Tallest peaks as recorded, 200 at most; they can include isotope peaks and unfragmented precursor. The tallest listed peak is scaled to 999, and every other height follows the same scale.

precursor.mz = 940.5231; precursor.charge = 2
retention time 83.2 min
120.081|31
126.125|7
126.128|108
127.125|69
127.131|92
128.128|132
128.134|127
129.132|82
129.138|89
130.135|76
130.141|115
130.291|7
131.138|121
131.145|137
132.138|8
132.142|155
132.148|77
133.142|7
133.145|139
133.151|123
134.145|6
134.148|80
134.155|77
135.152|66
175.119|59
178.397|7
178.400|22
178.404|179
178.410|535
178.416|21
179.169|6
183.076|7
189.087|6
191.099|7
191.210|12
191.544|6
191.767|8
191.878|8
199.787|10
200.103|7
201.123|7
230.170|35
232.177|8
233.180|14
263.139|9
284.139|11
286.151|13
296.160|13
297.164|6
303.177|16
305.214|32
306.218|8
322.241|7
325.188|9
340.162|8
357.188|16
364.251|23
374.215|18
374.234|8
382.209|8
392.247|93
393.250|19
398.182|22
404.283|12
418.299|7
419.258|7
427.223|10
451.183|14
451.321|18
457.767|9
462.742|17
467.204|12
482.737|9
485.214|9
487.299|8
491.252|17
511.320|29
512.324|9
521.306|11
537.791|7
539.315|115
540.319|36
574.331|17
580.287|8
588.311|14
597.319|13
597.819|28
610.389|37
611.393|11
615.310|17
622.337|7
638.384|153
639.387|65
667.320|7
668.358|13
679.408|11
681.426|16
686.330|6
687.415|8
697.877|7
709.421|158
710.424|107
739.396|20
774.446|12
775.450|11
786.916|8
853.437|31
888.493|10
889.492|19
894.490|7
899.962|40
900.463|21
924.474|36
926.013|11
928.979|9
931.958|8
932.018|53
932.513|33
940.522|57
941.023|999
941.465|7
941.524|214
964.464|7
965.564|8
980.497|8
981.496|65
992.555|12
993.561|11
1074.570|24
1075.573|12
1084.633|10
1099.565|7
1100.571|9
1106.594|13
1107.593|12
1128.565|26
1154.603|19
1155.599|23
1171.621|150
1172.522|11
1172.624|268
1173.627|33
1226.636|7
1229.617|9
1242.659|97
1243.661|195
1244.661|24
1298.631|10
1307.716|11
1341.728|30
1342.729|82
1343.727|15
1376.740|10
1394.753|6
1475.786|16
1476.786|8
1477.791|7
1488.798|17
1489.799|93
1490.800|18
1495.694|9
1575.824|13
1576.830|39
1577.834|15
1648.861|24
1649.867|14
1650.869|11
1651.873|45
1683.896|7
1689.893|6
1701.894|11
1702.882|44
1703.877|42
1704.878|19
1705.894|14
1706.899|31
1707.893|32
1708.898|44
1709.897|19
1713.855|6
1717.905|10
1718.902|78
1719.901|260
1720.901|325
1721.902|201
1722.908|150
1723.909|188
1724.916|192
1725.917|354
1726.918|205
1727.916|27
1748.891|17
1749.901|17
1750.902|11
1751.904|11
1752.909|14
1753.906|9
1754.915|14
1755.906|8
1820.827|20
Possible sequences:
#1 (tmtpro)-SFVAPWNSLSLAQR [0.99]
Modifications: a TMTpro tag on the N-terminus
Precursor mass error: +2.1 ppm
Cleavages seen: 13 of 13
From protein: Metalloproteinase inhibitor 1 (TIMP1, P01033)
Peptide ends: one end was not made by the enzyme
Residues whose order the peaks leave open: none
Fragment assignments:
175.119 y1
303.177 y2
374.215 y3
487.299 y4
574.331 y5
687.415 y6
774.446 y7
888.493 y8
1074.570 y9
537.791 y9++
1171.621 y10
1242.659 y11
1341.728 y12
1488.798 y13
392.247 b1
539.315 b2
638.384 b3
709.421 b4
992.555 b6
1106.594 b7
286.151 y2-NH3
357.188 y3-NH3
1154.603 y10-NH3
521.306 b2-H2O
1489.799 b11-NH3
364.251 a1
511.320 a2
610.389 a3
681.426 a4
940.522 p++
398.182 int PWN
485.214 int PWNS
120.081 imm F
305.214 whole tag
126.125 reporter ion
126.128 reporter ion
127.125 reporter ion
127.131 reporter ion
128.128 reporter ion
128.134 reporter ion
129.132 reporter ion
129.138 reporter ion
130.135 reporter ion
130.141 reporter ion
131.138 reporter ion
131.145 reporter ion
132.138 reporter ion
132.142 reporter ion
132.148 reporter ion
133.142 reporter ion
133.145 reporter ion
133.151 reporter ion
134.145 reporter ion
134.148 reporter ion
134.155 reporter ion
135.152 reporter ion
306.218 whole tag M+1
393.250 b1 M+1
512.324 a2 M+1
540.319 b2 M+1
611.393 a3 M+1
639.387 b3 M+1
710.424 b4 M+1
775.450 y7 M+1
993.561 b6 M+1
1075.573 y9 M+1
1107.593 b7 M+1
1155.599 y10-NH3 M+1
1490.800 b11-NH3 M+1

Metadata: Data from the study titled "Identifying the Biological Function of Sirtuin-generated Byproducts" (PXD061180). The sample was taken from Homo sapiens. Conditions of this sample: strain: HCT116; material: cell lysate; extract: soluble fraction after 48-58 °C heat gradient; multiplexed treatments: water control, O-acetyl-ADP-ribose, ADP-ribose, nicotinamide, NAD, AMP (1 mM each). Enzyme: trypsin. The instrument in this experiment was Orbitrap Fusion Lumos; ions were fragmented by HCD.